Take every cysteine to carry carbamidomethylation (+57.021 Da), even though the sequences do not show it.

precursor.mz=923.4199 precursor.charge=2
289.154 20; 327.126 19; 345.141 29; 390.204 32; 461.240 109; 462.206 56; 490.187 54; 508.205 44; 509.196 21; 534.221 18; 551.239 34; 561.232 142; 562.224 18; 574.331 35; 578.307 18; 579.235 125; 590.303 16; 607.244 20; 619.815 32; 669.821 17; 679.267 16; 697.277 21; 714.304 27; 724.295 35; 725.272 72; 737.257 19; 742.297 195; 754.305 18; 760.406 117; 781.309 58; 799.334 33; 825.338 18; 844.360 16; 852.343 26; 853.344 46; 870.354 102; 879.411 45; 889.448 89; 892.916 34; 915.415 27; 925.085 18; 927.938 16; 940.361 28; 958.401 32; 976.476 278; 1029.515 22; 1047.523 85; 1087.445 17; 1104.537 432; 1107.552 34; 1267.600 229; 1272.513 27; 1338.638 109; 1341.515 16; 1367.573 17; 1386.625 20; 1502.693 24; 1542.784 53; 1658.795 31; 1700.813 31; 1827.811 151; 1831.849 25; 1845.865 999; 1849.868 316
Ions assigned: 327.13 [b3-H2O]; 345.14 [b3]; 390.20 [y3]; 461.24 [y4]; 490.19 [b4-H2O]; 508.21 [b4]; 551.24 [a5]; 561.23 [b5-H2O]; 562.22 [b5-NH3]; 574.33 [y5]; 579.24 [b5]; 669.82 [y12++]; 714.30 [a6]; 724.30 [b6-H2O]; 725.27 [b6-NH3]; 742.30 [b6]; 760.41 [y6]; 781.31 [b7-H2O]; 799.33 [b7]; 852.34 [b8-H2O]; 853.34 [b8-NH3]; 870.35 [b8]; 889.45 [y7]; 940.36 [b9-NH3]; 976.48 [y8]; 1029.52 [y9-H2O]; 1047.52 [y9]; 1104.54 [y10]; 1267.60 [y11]; 1272.51 [b11]; 1338.64 [y12]; 1367.57 [b12-H2O]
Candidate: ETNYAYGASEWIATNR
Conf.: very strong
Close rivals: n/a
Elemental formula: C81H116N22O28
Monoisotopic mass: 1844.8329 Da
Explained intensity: 55%
Order not fixed by the main ion series: E1-N3, T14-R16

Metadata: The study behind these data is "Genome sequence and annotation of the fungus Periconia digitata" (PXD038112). The sample was sourced from Periconia digitata. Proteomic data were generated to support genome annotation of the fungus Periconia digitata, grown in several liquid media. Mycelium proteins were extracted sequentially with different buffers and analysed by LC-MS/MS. Sample details: strain: Y3 (CNCM I-4278); material: mycelium. The proteins had been digested by trypsin. Instrument: timsTOF Pro.